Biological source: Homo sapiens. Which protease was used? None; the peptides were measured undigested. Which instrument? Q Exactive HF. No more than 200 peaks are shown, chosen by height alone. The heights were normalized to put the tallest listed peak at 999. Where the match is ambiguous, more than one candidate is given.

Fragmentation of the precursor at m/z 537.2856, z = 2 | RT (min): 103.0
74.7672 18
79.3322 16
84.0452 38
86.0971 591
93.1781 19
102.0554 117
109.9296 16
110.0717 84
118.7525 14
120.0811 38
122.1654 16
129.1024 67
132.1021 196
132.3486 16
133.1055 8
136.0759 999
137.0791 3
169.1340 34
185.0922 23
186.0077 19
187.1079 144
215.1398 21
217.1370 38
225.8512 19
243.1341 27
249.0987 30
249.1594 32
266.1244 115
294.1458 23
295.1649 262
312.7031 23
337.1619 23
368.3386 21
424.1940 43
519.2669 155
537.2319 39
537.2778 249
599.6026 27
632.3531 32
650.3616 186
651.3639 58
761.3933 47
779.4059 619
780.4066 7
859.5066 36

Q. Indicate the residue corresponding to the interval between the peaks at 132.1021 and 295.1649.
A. The separation is 163.0628, consistent with tyrosine (Y) at residue mass 163.0633.

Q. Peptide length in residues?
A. Length: 9 residues.

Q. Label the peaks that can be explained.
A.
132.1021 → y(1)
295.1649 → y(2)
266.1244 → b(2)
337.1619 → b(3)
424.1940 → b(4)
650.3616 → b(6)
779.4059 → b(7)
249.0987 → b(2)-NH3
519.2669 → b(5)-H2O
632.3531 → b(6)-H2O
761.3933 → b(7)-H2O
215.1398 → int LE-CO
243.1341 → int LE
84.0452 → imm. E-H2O
86.0971 → imm. L/I
102.0554 → imm. E
110.0717 → imm. H
136.0759 → imm. Y
133.1055 → y(1) isotope
137.0791 → imm. Y isotope
651.3639 → b(6) isotope
780.4066 → b(7) isotope

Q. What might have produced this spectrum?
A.
1. HQASILEYL | 99%

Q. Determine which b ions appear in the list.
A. b2, b3, b4, b6 and b7.

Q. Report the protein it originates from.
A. Centrosomal protein of 104 kDa (CEP104, O60308), residues 640 to 648.

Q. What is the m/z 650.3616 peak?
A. You are looking at b(6) at m/z 650.3616, which corresponds to the first 6 residues (HQASIL), charge 1+.

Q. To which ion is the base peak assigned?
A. The ion imm. Y gives the peak at m/z 136.0759; it corresponds to the immonium ion of tyrosine.